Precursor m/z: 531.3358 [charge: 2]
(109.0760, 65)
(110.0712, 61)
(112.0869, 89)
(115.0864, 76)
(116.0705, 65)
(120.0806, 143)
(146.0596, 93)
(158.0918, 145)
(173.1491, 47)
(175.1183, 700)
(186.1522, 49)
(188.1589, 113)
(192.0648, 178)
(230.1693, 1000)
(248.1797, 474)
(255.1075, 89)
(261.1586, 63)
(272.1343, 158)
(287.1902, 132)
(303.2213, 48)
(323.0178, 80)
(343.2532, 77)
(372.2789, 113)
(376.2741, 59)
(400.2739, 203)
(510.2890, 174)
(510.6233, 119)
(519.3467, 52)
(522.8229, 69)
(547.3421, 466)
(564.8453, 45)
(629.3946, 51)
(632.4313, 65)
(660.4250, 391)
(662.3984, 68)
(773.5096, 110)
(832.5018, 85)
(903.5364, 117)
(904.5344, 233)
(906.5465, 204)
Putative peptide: [TMT6plex]-GIFLLNR
ID confidence: 70%
Runners-up: [TMT6plex]-GIFILNR [25%]
I/L variants: identical fragment masses.
Fragment ions, taking the likeliest candidate:
- 112.0869: imm R-17
- 120.0806: imm F
- 158.0918: y1-17
- 175.1183: y1
- 230.1693: whole tag
- 261.1586: int(IF)
- 272.1343: y2-17
- 287.1902: b1
- 372.2789: a2
- 400.2739: b2
- 519.3467: a3
- 522.8229: precursor-17^2
- 547.3421: b3
- 632.4313: a4
- 660.4250: b4
- 662.3984: y5
- 773.5096: b5

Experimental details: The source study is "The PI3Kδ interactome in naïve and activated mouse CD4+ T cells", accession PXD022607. Source species: Mus musculus. The sample: material: CD4+ T cell blasts; extract: streptavidin affinity purification; mixed: p110δ-AviTag vs control pull-down, unstimulated vs TCR-stimulated. The protein sample was treated with trypsin for digestion. These are HCD spectra acquired on Q Exactive Plus.